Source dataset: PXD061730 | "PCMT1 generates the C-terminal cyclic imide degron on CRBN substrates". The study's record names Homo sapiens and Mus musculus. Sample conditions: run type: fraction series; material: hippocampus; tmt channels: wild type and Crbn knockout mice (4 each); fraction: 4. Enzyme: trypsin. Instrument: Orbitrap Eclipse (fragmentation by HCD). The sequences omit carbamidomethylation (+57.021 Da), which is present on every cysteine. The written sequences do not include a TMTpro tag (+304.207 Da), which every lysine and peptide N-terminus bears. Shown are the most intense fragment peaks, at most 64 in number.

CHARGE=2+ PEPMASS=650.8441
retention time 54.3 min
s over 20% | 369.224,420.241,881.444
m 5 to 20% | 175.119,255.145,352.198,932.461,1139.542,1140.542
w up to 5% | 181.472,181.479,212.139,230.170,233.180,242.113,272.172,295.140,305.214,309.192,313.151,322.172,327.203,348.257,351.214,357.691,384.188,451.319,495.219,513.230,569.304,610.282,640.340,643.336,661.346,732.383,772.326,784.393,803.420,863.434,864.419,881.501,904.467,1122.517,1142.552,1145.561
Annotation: 175.119 is y1 | 272.172 is y2 | 369.224 is y3 | 569.304 is y5 | 640.340 is y6 | 784.393 is y8 | 881.444 is y9 | 420.241 is b1 | 661.346 is b4 | 732.383 is b5 | 803.420 is b6 | 932.461 is b7 | 255.145 is y2-NH3 | 351.214 is y3-H2O | 352.198 is y3-NH3 | 384.188 is y8-NH3²⁺ | 863.434 is y9-H2O | 864.419 is y9-NH3 | 643.336 is b4-H2O | 904.467 is a7 | 242.113 is int. PGS | 313.151 is int. PGSA | 513.230 is int. PGSAAE | 305.214 is tag ion
Sequence: DPGSAAEPPR
Est. probability: 99%
PTMs: only the fixed ones | Mass error: -0.6 ppm | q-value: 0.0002 | Organism: Mus musculus